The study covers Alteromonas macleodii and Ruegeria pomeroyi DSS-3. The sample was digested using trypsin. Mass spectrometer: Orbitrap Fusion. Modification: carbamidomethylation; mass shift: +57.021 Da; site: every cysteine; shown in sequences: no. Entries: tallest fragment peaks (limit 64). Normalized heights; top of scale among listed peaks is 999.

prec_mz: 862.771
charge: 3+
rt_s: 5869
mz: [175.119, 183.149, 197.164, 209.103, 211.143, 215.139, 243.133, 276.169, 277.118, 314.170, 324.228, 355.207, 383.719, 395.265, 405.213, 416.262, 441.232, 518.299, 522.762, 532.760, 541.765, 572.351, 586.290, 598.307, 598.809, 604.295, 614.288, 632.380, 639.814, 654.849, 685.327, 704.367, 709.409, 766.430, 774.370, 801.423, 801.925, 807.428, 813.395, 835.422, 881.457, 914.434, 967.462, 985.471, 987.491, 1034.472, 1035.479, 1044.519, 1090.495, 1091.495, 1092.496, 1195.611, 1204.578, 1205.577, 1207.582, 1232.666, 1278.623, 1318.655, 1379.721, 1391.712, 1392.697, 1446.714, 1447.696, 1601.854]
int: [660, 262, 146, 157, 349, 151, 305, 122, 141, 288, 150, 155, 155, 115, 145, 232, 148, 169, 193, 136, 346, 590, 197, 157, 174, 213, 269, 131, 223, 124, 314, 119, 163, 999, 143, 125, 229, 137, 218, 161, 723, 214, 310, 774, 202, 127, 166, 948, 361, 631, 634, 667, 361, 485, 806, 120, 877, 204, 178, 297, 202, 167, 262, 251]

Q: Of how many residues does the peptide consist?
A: 23 residues in total.

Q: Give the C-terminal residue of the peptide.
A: Arginine (R)

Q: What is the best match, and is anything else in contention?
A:
1. LEAYHAQTAPLIAYYDGHGVLQR, 0.99

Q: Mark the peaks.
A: 175.119 y1+ +R, 416.262 y3+ +LQ, 572.351 y5+ +GV, 709.409 y6+ +H, 355.207 y6++, 766.430 y7+ +G, 383.719 y7++, 881.457 y8+ +D, 441.232 y8++, 1044.519 y9+ +Y, 522.762 y9++, 1207.582 y10+ +Y, 604.295 y10++, 1278.623 y11+ +A, 639.814 y11++, 1391.712 y12+ +I, 801.423 y14++ +PL, 243.133 b2+ +LE, 314.170 b3+ +A, 614.288 b5+ +YH, 685.327 b6+ +A, 914.434 b8+ +QT, 985.471 b9+ +A, 541.765 b10++ +P, 1195.611 b11+ +L, 598.307 b11++, 654.849 b12++ +I, 1379.721 b13+ +A, 967.462 b9-H2O+, 532.760 b10-H2O++, 215.139 a2+, 183.149 int(PL-CO), 209.103 int(HA), 211.143 int(PL), 324.228 int(PLI), 395.265 int(APLI), 598.809 b11++ isotope, 801.925 y14++ isotope

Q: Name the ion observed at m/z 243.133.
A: Assignment for m/z 243.133: b2+, i.e. the first 2 residues (LE), charge 1+.

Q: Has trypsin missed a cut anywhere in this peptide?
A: No site was missed.